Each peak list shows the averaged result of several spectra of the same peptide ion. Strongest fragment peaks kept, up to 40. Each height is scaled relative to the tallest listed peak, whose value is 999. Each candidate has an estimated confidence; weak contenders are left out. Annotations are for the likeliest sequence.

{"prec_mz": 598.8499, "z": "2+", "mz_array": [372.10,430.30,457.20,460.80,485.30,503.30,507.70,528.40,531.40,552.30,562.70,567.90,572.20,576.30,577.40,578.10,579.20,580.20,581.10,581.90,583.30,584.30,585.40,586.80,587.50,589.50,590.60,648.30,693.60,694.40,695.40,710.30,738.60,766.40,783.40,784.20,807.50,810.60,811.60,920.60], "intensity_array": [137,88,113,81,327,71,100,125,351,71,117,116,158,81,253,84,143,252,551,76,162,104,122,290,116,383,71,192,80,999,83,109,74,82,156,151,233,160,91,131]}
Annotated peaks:
430.30,y4
531.40,y5
694.40,y6
807.50,y7
920.60,y8
460.80,y8^2
503.30,b4
372.10,b3-H2O
485.30,b4-H2O
648.30,b5-H2O
589.50,parent-H2O^2
695.40,y6 13C
Sequence: EFLLYTGILK, probability 0.99
Chemical formula: C59H93N11O15; Share of listed intensity explained: 43%; From protein: Tel2-interacting protein 2 (tti2, O94729); Location: 262-271; Taxon: Schizosaccharomyces pombe

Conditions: organism=Schizosaccharomyces pombe. How were the ions fragmented? By CID. Fragment masses are of low resolution, good to about 0.5 m/z.